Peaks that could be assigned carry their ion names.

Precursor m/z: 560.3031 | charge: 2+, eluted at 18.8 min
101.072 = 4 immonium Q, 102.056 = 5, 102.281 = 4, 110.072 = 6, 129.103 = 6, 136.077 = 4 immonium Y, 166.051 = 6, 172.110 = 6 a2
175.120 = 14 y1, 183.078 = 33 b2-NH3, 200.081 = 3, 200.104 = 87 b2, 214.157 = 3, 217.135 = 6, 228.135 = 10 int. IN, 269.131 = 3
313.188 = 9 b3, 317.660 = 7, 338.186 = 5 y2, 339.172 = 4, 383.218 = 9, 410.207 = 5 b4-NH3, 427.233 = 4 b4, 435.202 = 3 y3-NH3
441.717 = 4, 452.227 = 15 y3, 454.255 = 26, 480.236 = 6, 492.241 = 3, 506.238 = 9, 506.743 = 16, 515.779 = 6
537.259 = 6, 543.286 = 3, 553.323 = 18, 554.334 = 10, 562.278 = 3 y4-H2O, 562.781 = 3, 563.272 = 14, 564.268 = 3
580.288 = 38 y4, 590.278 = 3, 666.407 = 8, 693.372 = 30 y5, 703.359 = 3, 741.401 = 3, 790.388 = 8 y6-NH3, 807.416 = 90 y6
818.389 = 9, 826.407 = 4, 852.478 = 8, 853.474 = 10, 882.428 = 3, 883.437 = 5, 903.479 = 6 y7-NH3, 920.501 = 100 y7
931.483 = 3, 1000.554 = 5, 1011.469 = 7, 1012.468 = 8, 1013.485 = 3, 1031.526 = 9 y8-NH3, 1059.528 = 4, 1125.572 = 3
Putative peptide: AQINIQNYR (0.99)
Modified residues: none
Formula: C48H78N16O15
Theoretical neutral mass: 1118.5833 Da
Error: +7.5 ppm
Explained intensity: 63%
Order not fixed by the main ion series: A1-Q2
Another precursor seems to contribute: ARHDTPFGELVAAHR [z=3] - y3 383.218, y4 454.255, b4 480.236, y5 553.323, y6 666.407, y8 852.478, b8 882.428, b9 1011.469

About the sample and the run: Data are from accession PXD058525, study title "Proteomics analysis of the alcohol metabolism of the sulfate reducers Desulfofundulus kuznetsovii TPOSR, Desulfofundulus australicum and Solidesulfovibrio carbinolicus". Sample conditions: material: cells; genotype: wild type; treatment: electron donor: ethanol; dose: 20 mM; medium: sulfate basal medium with cobalt and vitamin B12; time: mid-exponential phase. The proteins were cleaved with trypsin. Instrument used: Orbitrap Exploris 480. Fragmentation used: HCD.